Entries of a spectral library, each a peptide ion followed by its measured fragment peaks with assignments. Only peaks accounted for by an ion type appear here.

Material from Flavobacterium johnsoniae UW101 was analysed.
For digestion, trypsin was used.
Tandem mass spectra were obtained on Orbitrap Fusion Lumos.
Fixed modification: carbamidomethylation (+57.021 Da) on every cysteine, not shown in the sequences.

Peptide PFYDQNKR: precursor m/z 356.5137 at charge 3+
120.08=100 = Imm-F
136.08=83 = Imm-Y
660.34=46 = y(5)
217.13=33 = a(2)
175.12=31 = y(1)
303.21=28 = y(2)
545.32=23 = y(4)
417.26=21 = y(3)
823.41=18 = y(6)
528.29=17 = y(4)-17
Chance of being right: 0.99

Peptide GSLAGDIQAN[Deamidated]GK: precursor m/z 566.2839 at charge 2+
803.39=100 = y(8)
240.13=99 = b(3)-18
874.42=81 = y(9)
390.20=41 = y(4)
319.16=39 = y(3)
204.13=28 = y(2)
258.14=28 = b(3)
631.34=25 = y(6)
518.26=16 = y(5)
329.18=15 = b(4)
501.23=15 = b(6)
157.13=14 = internal LA-28
129.10=13 = y(1)-18
357.18=12 = internal DIQ
746.36=10 = y(7)
185.13=10 = internal LA
173.13=9 = internal SL-28
301.19=8 = a(4)
147.11=8 = y(1)
244.09=7 = internal AGD
785.38=7 = y(8)-18
242.15=7 = internal IQ
856.41=7 = y(9)-18
315.13=7 = internal QAN[Deamidated]
145.06=6 = b(2)
372.19=6 = y(4)-18
414.20=6 = internal GDIQ
557.28=5 = precursor-18(2+)
483.22=5 = b(6)-18
201.12=5 = internal SL
428.21=4 = internal DIQA
372.15=4 = internal QAN[Deamidated]G
311.17=4 = b(4)-18
117.07=4 = a(2)
129.06=3 = internal AG
130.09=3 = y(1)-17
Chance of being right: 0.99

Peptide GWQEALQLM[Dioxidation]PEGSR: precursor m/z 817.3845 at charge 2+
949.44=100 = y(8)
1062.52=95 = y(9)
545.27=84 = y(5)
1133.56=78 = y(10)
1262.60=76 = y(11)
821.38=69 = y(7)
244.11=52 = b(2)
708.30=38 = y(6)
216.11=37 = a(2)
258.11=37 = internal QE
319.17=30 = y(3)
159.09=29 = Imm-W
329.15=27 = internal QEA
372.17=17 = b(3)
931.43=13 = y(8)-18
501.21=11 = b(4)
158.09=8 = y(1)-17
Chance of being right: 0.90